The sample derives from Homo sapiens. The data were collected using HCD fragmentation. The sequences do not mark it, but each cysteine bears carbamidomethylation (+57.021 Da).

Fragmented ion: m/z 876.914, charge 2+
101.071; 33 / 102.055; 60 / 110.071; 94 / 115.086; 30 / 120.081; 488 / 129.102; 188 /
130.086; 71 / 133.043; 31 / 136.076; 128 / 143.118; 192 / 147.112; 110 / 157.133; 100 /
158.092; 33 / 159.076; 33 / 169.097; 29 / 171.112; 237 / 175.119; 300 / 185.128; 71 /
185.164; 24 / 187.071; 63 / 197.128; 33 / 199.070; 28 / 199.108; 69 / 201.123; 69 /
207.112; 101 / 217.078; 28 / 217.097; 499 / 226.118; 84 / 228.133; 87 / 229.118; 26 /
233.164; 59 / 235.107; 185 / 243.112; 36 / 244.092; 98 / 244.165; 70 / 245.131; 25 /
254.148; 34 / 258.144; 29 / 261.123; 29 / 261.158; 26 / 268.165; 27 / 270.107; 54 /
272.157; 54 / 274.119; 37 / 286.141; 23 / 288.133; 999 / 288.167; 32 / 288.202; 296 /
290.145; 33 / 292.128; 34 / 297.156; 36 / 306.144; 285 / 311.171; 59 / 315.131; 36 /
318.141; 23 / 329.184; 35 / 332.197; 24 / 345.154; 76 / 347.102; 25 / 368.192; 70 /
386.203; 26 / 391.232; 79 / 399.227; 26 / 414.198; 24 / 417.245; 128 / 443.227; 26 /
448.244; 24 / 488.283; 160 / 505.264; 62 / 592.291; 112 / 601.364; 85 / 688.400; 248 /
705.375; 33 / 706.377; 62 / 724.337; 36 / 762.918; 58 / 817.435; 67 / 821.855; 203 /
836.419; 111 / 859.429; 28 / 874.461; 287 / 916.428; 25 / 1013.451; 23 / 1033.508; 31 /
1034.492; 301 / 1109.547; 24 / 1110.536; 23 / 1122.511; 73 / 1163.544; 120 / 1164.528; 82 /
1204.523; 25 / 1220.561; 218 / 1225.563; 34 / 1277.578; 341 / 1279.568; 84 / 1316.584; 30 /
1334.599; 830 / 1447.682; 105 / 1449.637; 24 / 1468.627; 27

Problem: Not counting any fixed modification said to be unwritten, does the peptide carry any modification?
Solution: None.

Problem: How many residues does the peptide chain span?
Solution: Its length is 17 residues.

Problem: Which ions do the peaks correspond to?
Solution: 175.119 (y(1) +R), 288.202 (y(2) +L), 417.245 (y(3) +E), 488.283 (y(4) +A), 601.364 (y(5) +L), 688.400 (y(6) +S), 817.435 (y(7) +E), 874.461 (y(8) +G), 1034.492 (y(9) +C), 1163.544 (y(10) +E), 1220.561 (y(11) +G), 1277.578 (y(12) +G), 1334.599 (y(13) +G), 1447.682 (y(14) +L), 724.337 (y(14)²⁺), 235.107 (b(2) +FS), 306.144 (b(3) +A), 158.092 (y(1)-NH3), 399.227 (y(3)-H2O), 1316.584 (y(13)-H2O), 217.097 (b(2)-H2O), 288.133 (b(3)-H2O), 207.112 (a(2)), 157.133 (int AL-CO), 159.076 (int SA), 185.128 (int AL), 187.071 (int GE), 201.123 (int SL), 228.133 (int LGG), 244.092 (int GGE), 329.184 (int SALG), 347.102 (int GEC), 102.055 (imm E), 120.081 (imm F), 133.043 (imm C(cam))

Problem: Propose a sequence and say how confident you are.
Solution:
1) FSALGGGECGESLAELR, probability 0.99
Apparently also in the isolation window: AVLDGADCIMLSGETAK (2+, m/z 875.92): 147.112 (y(1)), 171.112 (b(2)), 505.264 (y(5)), 592.291 (y(6)), 705.375 (y(7)), 836.419 (y(8))